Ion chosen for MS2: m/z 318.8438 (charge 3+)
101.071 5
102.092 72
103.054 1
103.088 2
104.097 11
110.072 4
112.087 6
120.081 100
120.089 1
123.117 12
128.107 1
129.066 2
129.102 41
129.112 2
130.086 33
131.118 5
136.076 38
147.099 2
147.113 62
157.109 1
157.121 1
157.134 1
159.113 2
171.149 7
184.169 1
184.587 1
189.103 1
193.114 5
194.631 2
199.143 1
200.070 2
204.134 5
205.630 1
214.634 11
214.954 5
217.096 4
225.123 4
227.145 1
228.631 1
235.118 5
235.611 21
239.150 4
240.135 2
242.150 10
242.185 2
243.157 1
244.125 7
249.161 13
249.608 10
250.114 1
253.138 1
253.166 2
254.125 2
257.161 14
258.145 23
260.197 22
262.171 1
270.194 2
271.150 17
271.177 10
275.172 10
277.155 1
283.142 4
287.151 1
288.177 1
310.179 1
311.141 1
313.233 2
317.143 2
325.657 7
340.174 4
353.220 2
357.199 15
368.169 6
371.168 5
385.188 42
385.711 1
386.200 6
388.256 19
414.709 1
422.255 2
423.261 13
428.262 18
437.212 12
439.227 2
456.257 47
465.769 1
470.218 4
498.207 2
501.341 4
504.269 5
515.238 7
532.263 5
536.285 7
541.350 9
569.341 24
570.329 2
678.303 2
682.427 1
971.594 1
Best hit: RNNFYIK, probability 99%
Mods: none
Chemical formula: C44H67N13O11
Stretches of unproven order: R1-N2
Assigned peaks: 112.087 immonium R-NH3; 120.081 immonium F; 129.102 y1-H2O; 129.112 a1; 130.086 y1-NH3; 136.076 immonium Y; 147.113 y1; 184.587 b3-NH3^2+; 242.185 y2-H2O; 243.157 a2; 253.138 b2-H2O; 254.125 b2-NH3; 260.197 y2; 271.150 b2; 277.155 y4-NH3^2+; 283.142 internal FY-CO; 311.141 internal FY; 357.199 a3; 368.169 b3-NH3; 423.261 y3; 504.269 a4; 515.238 b4-NH3; 532.263 b4; 570.329 y4; 678.303 b5-NH3

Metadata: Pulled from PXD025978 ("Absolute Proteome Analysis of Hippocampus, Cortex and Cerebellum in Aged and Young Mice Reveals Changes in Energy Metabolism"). The sample comes from Mus musculus. Experimental condition: strain: C57BL/10J; extract: SDS lysate, MED FASP LysC and trypsin digest. The peptides come from proteins digested with trypsin. Instrument = Q Exactive HF; fragmentation = HCD.